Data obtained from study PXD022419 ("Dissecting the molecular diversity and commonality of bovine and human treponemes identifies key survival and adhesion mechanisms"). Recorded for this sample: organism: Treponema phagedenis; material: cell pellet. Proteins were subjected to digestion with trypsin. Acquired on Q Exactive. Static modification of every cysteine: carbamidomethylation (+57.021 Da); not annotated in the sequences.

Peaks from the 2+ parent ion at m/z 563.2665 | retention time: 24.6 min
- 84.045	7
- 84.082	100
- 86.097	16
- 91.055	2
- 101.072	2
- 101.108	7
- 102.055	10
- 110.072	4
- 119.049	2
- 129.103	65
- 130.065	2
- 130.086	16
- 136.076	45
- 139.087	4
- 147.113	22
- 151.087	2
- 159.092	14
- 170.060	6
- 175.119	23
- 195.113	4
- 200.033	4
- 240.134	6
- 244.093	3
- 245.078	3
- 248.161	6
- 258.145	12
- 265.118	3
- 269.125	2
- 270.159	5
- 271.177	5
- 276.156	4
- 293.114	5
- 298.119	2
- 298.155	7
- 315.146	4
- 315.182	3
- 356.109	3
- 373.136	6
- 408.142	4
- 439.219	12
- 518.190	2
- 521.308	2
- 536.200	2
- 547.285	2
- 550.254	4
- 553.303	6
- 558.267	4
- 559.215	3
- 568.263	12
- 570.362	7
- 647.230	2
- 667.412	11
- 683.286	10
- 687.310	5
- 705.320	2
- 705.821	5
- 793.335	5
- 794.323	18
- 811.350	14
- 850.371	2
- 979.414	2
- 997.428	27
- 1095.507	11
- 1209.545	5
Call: KWQDEYEK 0.99
Calculated mass: 1124.5138 Da
Mass error: +4.1 ppm
Matched intensity: 72%
Source protein: Protein translocase subunit SecA (secA, A0AAE6M922)
Location: 553-560
Order not fixed by the main ion series: none
Peaks accounted for:
84.045,imm E-H2O
84.082,imm K-NH3
101.072,imm Q
101.108,a1
102.055,imm E
129.103,y1-H2O
130.086,y1-NH3
136.076,imm Y
147.113,y1
159.092,imm W
258.145,y2-H2O
276.156,y2
298.155,b2-NH3
315.182,b2
373.136,QDE internal
408.142,DEY internal
439.219,y3
536.200,QDEY internal
550.254,y4-H2O
558.267,b4
559.215,WQDE internal
568.263,y4
683.286,y5
687.310,b5
793.335,y6-H2O
794.323,y6-NH3
811.350,y6
850.371,b6
979.414,b7
997.428,y7